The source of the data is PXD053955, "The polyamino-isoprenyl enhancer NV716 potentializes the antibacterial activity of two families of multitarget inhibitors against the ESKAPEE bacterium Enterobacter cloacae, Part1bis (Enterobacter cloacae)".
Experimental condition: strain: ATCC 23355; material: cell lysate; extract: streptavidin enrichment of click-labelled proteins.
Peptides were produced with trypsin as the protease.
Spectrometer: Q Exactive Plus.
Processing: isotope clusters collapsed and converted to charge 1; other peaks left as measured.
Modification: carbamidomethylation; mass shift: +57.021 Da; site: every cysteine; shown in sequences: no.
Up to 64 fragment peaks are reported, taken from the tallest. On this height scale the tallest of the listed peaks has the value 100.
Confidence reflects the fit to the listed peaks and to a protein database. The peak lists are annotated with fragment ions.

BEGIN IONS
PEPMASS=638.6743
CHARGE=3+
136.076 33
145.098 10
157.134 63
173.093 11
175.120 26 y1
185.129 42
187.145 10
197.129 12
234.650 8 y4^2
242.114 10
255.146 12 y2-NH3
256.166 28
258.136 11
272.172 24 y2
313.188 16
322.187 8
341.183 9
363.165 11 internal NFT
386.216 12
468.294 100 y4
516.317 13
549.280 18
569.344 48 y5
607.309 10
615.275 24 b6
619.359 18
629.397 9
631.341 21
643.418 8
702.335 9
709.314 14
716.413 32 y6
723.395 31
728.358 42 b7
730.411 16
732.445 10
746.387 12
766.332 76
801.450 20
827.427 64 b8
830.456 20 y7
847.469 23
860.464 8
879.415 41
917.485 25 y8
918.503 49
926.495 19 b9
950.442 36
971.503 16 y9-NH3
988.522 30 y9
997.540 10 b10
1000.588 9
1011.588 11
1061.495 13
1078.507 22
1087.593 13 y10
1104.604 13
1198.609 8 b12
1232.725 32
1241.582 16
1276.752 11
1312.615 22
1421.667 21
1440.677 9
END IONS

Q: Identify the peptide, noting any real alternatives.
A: DKAGNEIVVASNFTPVPR - 99%

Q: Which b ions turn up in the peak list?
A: b6, b7, b8, b9, b10 and b12.

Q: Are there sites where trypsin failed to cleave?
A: The enzyme failed to cut after K2, giving a count of 1.

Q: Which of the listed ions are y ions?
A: y1, y2, y4, y5, y6, y7, y8, y9 and y10.